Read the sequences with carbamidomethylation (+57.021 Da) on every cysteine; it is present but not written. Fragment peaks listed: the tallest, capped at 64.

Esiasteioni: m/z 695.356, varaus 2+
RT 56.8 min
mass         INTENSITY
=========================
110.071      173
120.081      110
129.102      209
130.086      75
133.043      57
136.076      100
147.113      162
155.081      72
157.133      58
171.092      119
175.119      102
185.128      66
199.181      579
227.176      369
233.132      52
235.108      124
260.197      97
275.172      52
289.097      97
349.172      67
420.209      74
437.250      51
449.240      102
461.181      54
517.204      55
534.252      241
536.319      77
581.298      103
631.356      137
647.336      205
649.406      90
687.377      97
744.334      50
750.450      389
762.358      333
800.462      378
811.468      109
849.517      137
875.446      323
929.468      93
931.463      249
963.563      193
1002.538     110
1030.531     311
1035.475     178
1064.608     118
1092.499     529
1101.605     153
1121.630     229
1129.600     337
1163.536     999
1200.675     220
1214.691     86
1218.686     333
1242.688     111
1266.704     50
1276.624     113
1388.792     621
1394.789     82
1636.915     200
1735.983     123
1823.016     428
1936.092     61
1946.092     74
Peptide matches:
  ILAGCLDINASDK | 0.99
Elemental formula: C58H100N16O21S | Monoisotopic mass: 1388.6970 Da | Cleavages seen: 11 of 12 | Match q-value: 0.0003 | Measured neutral mass: 1388.697 Da
Fragment matches: y11 = 1163.536, a2 = 199.181, y10 = 1092.499, b2 = 227.176, y7 = 762.358, y8 = 875.446, y5 = 534.252, y1-H2O = 129.102, y6 = 647.336, y9 = 1035.475, y1 = 147.113, y12 = 1276.624, int(AGC) = 289.097, y1-NH3 = 130.086, y4 = 420.209, y3 = 349.172, C(cam) immonium = 133.043

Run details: Digested with trypsin. MS used: Orbitrap Exploris 480.